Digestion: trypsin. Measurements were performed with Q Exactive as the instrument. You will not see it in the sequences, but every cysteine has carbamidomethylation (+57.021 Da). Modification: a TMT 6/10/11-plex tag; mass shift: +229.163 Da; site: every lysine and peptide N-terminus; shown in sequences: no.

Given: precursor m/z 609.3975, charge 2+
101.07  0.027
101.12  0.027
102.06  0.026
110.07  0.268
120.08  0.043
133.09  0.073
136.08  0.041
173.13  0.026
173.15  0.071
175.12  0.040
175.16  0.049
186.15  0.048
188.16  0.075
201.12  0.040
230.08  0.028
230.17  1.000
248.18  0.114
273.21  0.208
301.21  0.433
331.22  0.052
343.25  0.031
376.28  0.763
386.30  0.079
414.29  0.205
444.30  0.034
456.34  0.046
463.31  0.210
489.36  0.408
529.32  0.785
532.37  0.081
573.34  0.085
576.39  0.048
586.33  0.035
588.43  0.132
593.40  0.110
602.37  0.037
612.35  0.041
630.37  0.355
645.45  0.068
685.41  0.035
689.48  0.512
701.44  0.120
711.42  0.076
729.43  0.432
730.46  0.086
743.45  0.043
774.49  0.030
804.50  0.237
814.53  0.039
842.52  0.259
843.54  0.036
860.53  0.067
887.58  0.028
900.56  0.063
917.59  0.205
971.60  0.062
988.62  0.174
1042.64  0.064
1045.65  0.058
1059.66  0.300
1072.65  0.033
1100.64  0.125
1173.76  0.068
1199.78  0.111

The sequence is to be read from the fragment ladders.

Precursor record: m/z 609.3975 | charge 2+ | neutral mass 1216.780 Da.

y series (read from the C-terminus; start 19.018, water plus a proton):
y1 376.28: +357.26 = K(+229.16)
y2 489.36: +113.08 = L/I
y3 588.43: +99.07 = V
y4 689.48: +101.05 = T
y5 804.50: +115.02 = D
y6 917.59: +113.09 = L/I
Final y -> MH+: 300.20 = A with the terminal +229.16

The b-ion series, read from the N-terminus, with a start of 1.007 (one proton):
b1 301.21: +300.20 = A with the terminal +229.16
b2 414.29: +113.08 = L/I
b3 529.32: +115.03 = D
b4 630.37: +101.05 = T
b5 729.43: +99.06 = V
b6 842.52: +113.09 = L/I
Subtract the last b ion from the whole peptide (MH+, less water): 357.26 = K(+229.16)

We match the spectrum to ALDTVIK, calculated mass 1216.780 Da. Note that the steps do not separate L from I.

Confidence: 99%
Assignments: 173.13 [TV-CO internal], 201.12 [TV internal], 230.17 [whole tag], 273.21 [a1], 301.21 [b1], 376.28 [y1], 386.30 [a2], 414.29 [b2], 489.36 [y2], 529.32 [b3], 588.43 [y3], 602.37 [a4], 612.35 [b4-H2O], 630.37 [b4], 689.48 [y4], 701.44 [a5], 711.42 [b5-H2O], 729.43 [b5], 804.50 [y5], 814.53 [a6], 842.52 [b6], 900.56 [y6-NH3], 917.59 [y6]